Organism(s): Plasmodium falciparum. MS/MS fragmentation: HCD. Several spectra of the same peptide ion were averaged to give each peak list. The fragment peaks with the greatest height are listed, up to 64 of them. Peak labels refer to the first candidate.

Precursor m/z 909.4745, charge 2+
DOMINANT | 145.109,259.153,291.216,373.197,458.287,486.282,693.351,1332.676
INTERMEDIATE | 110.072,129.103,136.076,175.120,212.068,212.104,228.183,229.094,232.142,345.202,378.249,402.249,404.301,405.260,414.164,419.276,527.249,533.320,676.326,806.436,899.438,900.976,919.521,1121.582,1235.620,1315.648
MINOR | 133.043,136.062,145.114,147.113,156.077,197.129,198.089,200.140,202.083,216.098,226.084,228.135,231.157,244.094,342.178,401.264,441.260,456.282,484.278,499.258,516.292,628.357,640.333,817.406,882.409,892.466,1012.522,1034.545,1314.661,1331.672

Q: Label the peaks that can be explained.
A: 133.043 -> imm. C(cam), 145.109 -> whole tag, 200.140 -> internal NL-CO, 202.083 -> internal NS, 212.104 -> internal PN, 228.135 -> internal NL, 231.157 -> a1+, 259.153 -> b1+, 291.216 -> y1+, 345.202 -> a2+, 373.197 -> b2+, 401.264 -> y2-H2O+, 402.249 -> y2-NH3+, 414.164 -> internal PNSD, 419.276 -> y2+, 458.287 -> a3+, 486.282 -> b3+, 516.292 -> y3-NH3+, 527.249 -> internal PNSDI, 533.320 -> y3+, 640.333 -> internal PNSDII, 676.326 -> y4-NH3+, 693.351 -> y4+, 806.436 -> y5+, 882.409 -> b7-NH3+, 899.438 -> b7+, 919.521 -> y6+, 1012.522 -> b8+, 1034.545 -> y7+, 1121.582 -> y8+, 1235.620 -> y9+, 1314.661 -> y10-H2O+, 1315.648 -> y10-NH3+, 1332.676 -> y10+

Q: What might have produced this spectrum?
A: (itraq4)-NNLPNSDIIC(cam)NQK(itraq4)
How sure: very high, 99%
Competing matches: none in contention